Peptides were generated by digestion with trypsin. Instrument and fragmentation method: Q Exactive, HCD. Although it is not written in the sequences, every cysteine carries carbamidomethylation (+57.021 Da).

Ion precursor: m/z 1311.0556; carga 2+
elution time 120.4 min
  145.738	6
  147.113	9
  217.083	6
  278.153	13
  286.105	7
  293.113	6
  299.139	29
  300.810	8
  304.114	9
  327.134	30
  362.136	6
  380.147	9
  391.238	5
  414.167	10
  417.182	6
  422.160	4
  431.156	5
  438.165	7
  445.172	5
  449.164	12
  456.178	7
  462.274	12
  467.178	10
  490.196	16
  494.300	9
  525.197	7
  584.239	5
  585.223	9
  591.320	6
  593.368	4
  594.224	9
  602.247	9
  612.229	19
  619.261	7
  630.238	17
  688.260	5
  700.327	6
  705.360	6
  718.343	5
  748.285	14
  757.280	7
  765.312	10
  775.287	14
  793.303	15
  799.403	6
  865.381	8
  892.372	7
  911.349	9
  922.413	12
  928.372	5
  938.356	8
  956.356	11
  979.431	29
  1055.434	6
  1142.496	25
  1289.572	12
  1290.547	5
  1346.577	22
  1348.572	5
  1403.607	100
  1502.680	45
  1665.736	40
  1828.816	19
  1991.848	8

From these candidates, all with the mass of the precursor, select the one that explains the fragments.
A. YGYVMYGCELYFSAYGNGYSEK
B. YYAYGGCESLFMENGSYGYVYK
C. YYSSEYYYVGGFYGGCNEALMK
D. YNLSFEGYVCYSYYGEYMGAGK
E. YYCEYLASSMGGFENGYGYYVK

YYSSEYYYVGGFYGGCNEALMK (C). Tally of matched b and y ions: 1 for A, 2 for B, 22 for C, 1 for D and 4 for E.

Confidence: very strong, 99%
Fragment ions: y1 147.113; int SE 217.083; y2 278.153; int SSE-H2O 286.105; int EY 293.113; a2 299.139; int SSE 304.114; b2 327.134; int SEY-H2O 362.136; int SEY 380.147; y3 391.238; b3 414.167; int EYY-H2O 438.165; int EYY 456.178; y4 462.274; int YSSE 467.178; int YYY 490.196; y5 591.320; a5 602.247; b5-H2O 612.229; b5 630.238; y6 705.360; a6 765.312; b6-H2O 775.287; b6 793.303; y7 865.381; y8 922.413; a7 928.372; b7-H2O 938.356; b7 956.356; y9 979.431; y10 1142.496; y11 1289.572; y12 1346.577; y13 1403.607; y14 1502.680; y15 1665.736; y16 1828.816; y17 1991.848